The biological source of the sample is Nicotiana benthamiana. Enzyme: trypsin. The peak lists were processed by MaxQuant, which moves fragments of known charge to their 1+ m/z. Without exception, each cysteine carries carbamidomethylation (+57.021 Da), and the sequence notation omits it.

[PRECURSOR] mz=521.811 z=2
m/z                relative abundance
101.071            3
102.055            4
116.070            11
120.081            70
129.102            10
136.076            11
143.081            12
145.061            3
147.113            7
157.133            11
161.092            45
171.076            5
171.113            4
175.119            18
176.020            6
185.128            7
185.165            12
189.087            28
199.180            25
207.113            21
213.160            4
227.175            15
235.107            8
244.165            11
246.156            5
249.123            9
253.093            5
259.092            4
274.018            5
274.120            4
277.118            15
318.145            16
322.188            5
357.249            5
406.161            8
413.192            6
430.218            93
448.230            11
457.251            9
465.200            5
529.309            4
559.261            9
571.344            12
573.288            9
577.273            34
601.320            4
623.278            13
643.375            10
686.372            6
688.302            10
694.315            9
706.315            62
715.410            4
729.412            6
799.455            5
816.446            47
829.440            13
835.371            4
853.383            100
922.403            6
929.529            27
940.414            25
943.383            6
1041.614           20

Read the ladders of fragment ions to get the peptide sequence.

The precursor sits at m/z 521.811 with charge 2+, so the neutral mass is 1041.607 Da.

Series: y; read from: C-terminus; start: water plus a proton (19.018):
y1 147.113: +128.095 = K
y2 244.165: +97.052 = P
y3 357.249: +113.084 = L/I
y5 601.320: +244.071 = a gap that may be D + E, or M(+15.99) + P (this step gives no order)
y6 729.412: +128.092 = K
y7 816.446: +87.034 = S
y8 929.529: +113.083 = L/I
Taking the last y ion from MH+ leaves 113.09 = L/I

b-ion series, N-terminus onward, starting at 1.007 (a proton):
b2 227.175: +226.168 = a gap consistent with L/I + L/I
b? 571.344: +344.169 = a gap, left open
b? 686.372: +115.028 = D
b? 799.455: +113.083 = L/I
Step from the final b ion to the whole peptide (MH+ - H2O): 225.15 = a gap that may be K + P (this step gives no order)

The complement of y 601.320 lies 129.04 from b 571.344: E

For the matched peptide, ILSKEDLPK, the calculated mass is 1041.607 Da. The ladders do not distinguish L from I.

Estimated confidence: high
Matched peaks: y_1 147.113, y_2 244.165, y_3 357.249, y_5 601.320, y_6 729.412, y_7 816.446, y_8 929.529, b_2 227.175, b_5 571.344, b_6 686.372, b_7 799.455, y_1-H2O 129.102, a_2 199.180, Imm-E 102.055